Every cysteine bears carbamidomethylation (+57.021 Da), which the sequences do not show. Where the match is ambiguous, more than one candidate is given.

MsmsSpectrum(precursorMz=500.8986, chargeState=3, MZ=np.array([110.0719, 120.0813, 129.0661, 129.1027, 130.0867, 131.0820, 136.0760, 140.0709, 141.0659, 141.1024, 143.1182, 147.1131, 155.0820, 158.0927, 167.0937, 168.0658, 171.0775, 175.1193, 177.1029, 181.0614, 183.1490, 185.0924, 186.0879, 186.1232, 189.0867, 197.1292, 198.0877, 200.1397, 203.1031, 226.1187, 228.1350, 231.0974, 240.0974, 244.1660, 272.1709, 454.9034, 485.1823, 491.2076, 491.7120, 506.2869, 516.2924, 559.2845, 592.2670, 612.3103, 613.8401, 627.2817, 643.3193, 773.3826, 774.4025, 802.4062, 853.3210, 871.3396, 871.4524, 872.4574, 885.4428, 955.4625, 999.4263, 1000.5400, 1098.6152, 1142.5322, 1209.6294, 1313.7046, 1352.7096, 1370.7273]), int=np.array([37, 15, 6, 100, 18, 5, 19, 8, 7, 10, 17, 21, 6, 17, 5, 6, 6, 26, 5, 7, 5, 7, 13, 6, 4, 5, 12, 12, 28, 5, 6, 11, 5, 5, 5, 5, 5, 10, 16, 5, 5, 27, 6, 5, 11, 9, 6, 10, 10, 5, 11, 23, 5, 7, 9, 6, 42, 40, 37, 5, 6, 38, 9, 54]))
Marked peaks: 147.1131 (y_1); 131.0820 (y_2(2+)); 1142.5322 (y_10); 231.0974 (b_2); 129.1027 (y_1-H2O); 130.0867 (y_1-NH3); 627.2817 (y_11-NH3(2+)); 203.1031 (a_2); 120.0813 (imm F)
Top candidate: TEQSTSEDKFSNK
Conf.: probable
Could also be: none
Modified residues: none; Elemental formula: C61H97N17O27; Calculated monoisotopic mass: 1499.6740 Da; Error: -0.0 ppm; Matched intensity: 24%; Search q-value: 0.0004; Taxon: Mus musculus; Measured neutral mass: 1499.674 Da; Order not fixed by the main ion series: T1-E2, S4-S11

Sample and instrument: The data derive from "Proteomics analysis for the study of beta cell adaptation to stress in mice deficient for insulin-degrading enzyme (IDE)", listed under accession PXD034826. The sample analysed here came from Mus musculus. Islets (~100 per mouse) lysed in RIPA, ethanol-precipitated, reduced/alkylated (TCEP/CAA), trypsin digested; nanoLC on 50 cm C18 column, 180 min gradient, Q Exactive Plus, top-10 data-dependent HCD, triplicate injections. The sample: strain: NOD; material: pancreatic islets. The digest was prepared with trypsin. Where isotope peaks gave a fragment's charge, it was converted to its singly charged m/z.